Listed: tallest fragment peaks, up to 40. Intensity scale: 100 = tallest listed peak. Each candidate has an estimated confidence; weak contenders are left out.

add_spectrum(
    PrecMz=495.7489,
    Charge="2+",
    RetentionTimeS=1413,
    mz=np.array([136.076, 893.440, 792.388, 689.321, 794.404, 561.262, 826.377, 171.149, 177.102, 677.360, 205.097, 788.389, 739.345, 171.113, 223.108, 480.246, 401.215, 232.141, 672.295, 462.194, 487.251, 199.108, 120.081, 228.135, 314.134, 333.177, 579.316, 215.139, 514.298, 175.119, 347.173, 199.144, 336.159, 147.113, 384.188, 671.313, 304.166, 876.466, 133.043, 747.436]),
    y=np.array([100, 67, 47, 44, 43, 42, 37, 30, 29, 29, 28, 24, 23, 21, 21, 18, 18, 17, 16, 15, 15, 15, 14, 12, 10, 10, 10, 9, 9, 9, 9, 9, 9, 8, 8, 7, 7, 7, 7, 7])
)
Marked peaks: Y immonium at 136.076, a(2) at 171.113, y(1) at 175.119, b(2) at 199.108, b(3) at 314.134, y(3)-NH3 at 384.188, y(3) at 401.215, y(4) at 514.298, y(5) at 677.360, y(6) at 792.388, y(7) at 893.440
Plausible peptides:
1. PTDYLPER - 99%
Modified residues: none | Molecular formula: C44H67N11O15 | Precursor error: +1.4 ppm | Cleavages seen: 6 of 7 | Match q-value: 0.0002 | Taxon: Mus musculus | Order not shown by the fragments: P6-E7

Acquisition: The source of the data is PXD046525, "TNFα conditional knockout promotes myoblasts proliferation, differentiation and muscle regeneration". Taxonomy: Mus musculus. Sample conditions: material: primary myoblasts; genotype: floxed control (Tnf flox); time: 2 days differentiation; extract: cytoplasmic protein fraction. Enzyme: trypsin. Fragmentation by HCD; spectra measured on Orbitrap Exploris 480.